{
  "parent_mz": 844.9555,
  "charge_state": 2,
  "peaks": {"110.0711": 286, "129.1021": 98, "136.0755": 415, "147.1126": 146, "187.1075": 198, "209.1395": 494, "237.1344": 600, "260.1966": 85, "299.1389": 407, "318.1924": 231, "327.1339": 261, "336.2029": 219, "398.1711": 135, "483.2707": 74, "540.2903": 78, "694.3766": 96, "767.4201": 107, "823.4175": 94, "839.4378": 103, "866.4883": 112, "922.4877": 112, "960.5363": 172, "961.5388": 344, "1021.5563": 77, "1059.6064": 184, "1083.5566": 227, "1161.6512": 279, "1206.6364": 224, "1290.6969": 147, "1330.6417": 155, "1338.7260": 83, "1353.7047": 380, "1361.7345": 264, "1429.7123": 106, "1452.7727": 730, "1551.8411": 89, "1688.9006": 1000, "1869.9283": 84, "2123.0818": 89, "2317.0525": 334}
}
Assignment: HVVFGQVVEGYDVIK
Certainty: firm
Mods: none | Formula: C79H121N19O22 | Calculated mass: 1687.8934 Da | Explained intensity: 64% | Backbone bonds with an ion: 12 of 14 | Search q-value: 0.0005 | Neutral mass: 1687.896 Da
Assigned peaks:
- precursor, 1688.9006
- y(13), 1452.7727
- b(2), 237.1344
- a(2), 209.1395
- immonium Y, 136.0755
- y(12), 1353.7047
- immonium H, 110.0711
- b(3)-H2O, 318.1924
- y(11), 1206.6364
- b(3), 336.2029
- b(12), 1330.6417
- y(1), 147.1126
- b(8), 866.4883
- y(8), 922.4877
- b(7), 767.4201
- b(13), 1429.7123
- y(1)-H2O, 129.1021
- y(6), 694.3766
- y(7), 823.4175
- y(14), 1551.8411
- y(2), 260.1966
- b(5), 540.2903
- y(9), 1021.5563
- b(4), 483.2707

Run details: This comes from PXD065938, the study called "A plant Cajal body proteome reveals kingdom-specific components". The sample derives from Nicotiana benthamiana. Proteolytic enzyme: trypsin. Multiply charged fragments may be listed at their singly charged m/z, since the data were charge-deconvoluted.